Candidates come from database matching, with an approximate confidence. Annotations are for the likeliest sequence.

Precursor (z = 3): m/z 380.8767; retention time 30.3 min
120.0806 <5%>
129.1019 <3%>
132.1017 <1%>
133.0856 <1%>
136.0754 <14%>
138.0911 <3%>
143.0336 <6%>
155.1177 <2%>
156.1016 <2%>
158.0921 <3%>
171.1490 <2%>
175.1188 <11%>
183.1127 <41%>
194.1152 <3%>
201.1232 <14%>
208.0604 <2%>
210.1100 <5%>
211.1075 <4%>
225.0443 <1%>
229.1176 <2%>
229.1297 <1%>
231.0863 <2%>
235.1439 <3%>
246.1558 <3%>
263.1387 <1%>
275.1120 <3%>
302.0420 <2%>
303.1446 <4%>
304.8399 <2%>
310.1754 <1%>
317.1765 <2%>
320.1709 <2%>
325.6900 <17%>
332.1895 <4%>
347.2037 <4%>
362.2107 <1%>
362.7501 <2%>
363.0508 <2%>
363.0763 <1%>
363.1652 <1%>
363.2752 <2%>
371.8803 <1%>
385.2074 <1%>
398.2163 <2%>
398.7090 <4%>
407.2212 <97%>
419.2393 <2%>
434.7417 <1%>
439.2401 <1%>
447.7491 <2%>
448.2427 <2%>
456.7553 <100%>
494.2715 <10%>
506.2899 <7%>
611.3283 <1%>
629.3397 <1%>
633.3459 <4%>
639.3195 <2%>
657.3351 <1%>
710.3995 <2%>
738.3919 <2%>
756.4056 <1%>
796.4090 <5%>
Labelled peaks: y1 +R at 175.1188; y2 +A at 246.1558; y3 +T at 347.2037; y4 +F at 494.2715; y5++ +R at 325.6900; y6++ +Y at 407.2212; y7++ +V at 456.7553; y7+++ at 304.8399; y8++ +V at 506.2899; b2 +EV at 229.1176; y1-NH3 at 158.0921; y2-NH3 at 229.1297; y5-NH3 at 633.3459; y5-NH3++ at 317.1765; y6-NH3 at 796.4090; y6-H2O++ at 398.2163; y6-NH3++ at 398.7090; y7-H2O++ at 447.7491; b2-H2O at 211.1075; b3-H2O at 310.1754; b5-H2O at 629.3397; a2 at 201.1232; int(VY-CO) at 235.1439; int(VY) at 263.1387; int(YR) at 320.1709; int(VYR) at 419.2393; imm F at 120.0806; imm Y at 136.0754
Candidate: EVVYRFTAR - very strong, 99%
Theoretical neutral mass: 1139.6087 Da
Error: -0.4 ppm
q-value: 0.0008
Order not fixed by the main ion series: none

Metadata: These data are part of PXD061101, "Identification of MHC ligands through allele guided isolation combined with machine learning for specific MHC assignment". Organism: Homo sapiens. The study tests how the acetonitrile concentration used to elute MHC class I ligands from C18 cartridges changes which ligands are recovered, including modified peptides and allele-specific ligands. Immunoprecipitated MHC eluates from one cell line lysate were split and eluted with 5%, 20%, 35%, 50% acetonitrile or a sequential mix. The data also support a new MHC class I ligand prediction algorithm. Conditions of this sample: strain: LP-1; material: cell line MHC class I immunopeptides; extract: 50% acetonitrile C18 elution. Enzyme: none (no digestion step). Mass spectrometer: Q Exactive. Fragmentation method: HCD.